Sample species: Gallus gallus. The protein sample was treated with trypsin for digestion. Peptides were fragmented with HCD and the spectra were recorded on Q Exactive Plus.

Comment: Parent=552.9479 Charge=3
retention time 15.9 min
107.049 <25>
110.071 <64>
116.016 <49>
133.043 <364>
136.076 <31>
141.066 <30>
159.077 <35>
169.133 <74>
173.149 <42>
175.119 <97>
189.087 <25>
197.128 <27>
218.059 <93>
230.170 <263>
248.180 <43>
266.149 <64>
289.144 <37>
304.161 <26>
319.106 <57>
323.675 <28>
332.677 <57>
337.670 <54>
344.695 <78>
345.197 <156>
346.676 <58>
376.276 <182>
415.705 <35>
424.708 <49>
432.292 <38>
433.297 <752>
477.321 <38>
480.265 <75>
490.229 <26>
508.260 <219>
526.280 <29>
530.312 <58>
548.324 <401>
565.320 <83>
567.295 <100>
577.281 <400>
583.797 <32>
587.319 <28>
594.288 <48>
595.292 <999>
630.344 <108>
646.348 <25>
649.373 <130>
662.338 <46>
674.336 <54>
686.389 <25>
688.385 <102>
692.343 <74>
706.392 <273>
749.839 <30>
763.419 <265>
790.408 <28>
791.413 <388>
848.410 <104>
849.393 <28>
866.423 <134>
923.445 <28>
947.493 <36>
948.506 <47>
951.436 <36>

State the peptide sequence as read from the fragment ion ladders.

Converting the precursor at m/z 552.9479 (3+) to neutral mass gives 1655.822 Da.

y ions read from the C-terminal end; the starting point is water plus a proton (19.018):
y1 376.276: +357.258 = K(+229.16)
y2 433.297: +57.021 = G
y3 548.324: +115.027 = D
y4 649.373: +101.049 = T
y5 706.392: +57.019 = G
y6 866.423: +160.031 = C(+57.02)
Mass difference, last y ion to MH+: 790.41 = a gap of unknown composition

The b series is read from the N-terminus and starts from a proton (1.007):
b1 345.197: +344.190 = D with the terminal +229.16
b2 508.260: +163.063 = Y
b3 595.292: +87.032 = S
b4 692.343: +97.051 = P
b5 791.413: +99.070 = V
b6 951.436: +160.023 = C(+57.02)

Match = [TMT6plex]-DYSPVC[Carbamidomethyl]GTDGK[TMT6plex], mass (calc.) = 1655.823 Da.

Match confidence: 99%
What each peak is:
  376.276 y_1 +K[TMT6plex]
  433.297 y_2 +G
  548.324 y_3 +D
  649.373 y_4 +T
  706.392 y_5 +G
  866.423 y_6 +C[Carbamidomethyl]
  345.197 b_1 +[TMT6plex]-D
  508.260 b_2 +Y
  595.292 b_3 +S
  692.343 b_4 +P
  791.413 b_5 +V
  951.436 b_6 +C[Carbamidomethyl]
  530.312 y_3-H2O
  266.149 y_3-NH3 2+
  688.385 y_5-H2O
  344.695 y_5-H2O 2+
  848.410 y_6-H2O
  849.393 y_6-NH3
  424.708 y_6-H2O 2+
  577.281 b_3-H2O
  674.336 b_4-H2O
  480.265 a_2
  567.295 a_3
  763.419 a_5
  923.445 a_6
  141.066 internal-GT-H2O
  159.077 internal-GT
  169.133 internal-PV-CO
  197.128 internal-PV
  218.059 internal-C[Carbamidomethyl]G
  319.106 internal-C[Carbamidomethyl]GT
  133.043 imm(C(cam))
  136.076 imm(Y)
  230.170 cleaved tag